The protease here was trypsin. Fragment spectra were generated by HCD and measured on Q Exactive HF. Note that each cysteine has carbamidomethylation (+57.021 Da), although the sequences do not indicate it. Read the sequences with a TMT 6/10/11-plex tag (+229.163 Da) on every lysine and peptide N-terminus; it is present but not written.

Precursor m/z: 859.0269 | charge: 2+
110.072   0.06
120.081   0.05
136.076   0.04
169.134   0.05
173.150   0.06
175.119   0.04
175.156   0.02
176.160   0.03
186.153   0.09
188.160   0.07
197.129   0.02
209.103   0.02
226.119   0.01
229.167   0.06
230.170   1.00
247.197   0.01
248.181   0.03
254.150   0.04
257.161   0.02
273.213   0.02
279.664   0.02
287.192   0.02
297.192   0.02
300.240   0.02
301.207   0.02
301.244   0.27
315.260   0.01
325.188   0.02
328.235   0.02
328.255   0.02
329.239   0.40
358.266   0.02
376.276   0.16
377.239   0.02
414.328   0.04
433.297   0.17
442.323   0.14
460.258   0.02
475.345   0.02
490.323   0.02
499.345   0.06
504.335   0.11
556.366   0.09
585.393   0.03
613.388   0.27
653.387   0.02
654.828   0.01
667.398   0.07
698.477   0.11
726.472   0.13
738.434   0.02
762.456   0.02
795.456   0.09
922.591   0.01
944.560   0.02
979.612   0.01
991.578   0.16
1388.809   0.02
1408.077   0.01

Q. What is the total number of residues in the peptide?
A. Residue count: 14.

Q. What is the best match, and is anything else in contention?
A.
1) VIGGGLPVGAYAGK (confidence 0.99)

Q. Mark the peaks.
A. 376.276 -> y1, 433.297 -> y2, 504.335 -> y3, 667.398 -> y4, 738.434 -> y5, 795.456 -> y6, 991.578 -> y8, 1388.809 -> y13, 329.239 -> b1, 442.323 -> b2, 499.345 -> b3, 556.366 -> b4, 613.388 -> b5, 726.472 -> b6, 922.591 -> b8, 979.612 -> b9, 358.266 -> y1-H2O, 301.244 -> a1, 414.328 -> a2, 585.393 -> a5, 698.477 -> a6, 169.134 -> int. PV-CO, 197.129 -> int. PV, 254.150 -> int. PVG, 325.188 -> int. GGLP, 136.076 -> Y immonium, 230.170 -> tag ion

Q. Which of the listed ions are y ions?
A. y1, y2, y3, y4, y5, y6, y8 and y13.

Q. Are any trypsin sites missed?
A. Zero missed sites.

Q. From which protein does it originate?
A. glutamate-1-semialdehyde 2,1-aminomutase (EHUX00137_LOCUS42433, A0A7S3X2I9), residues 314 to 327; number of other genes with the same peptide: 2.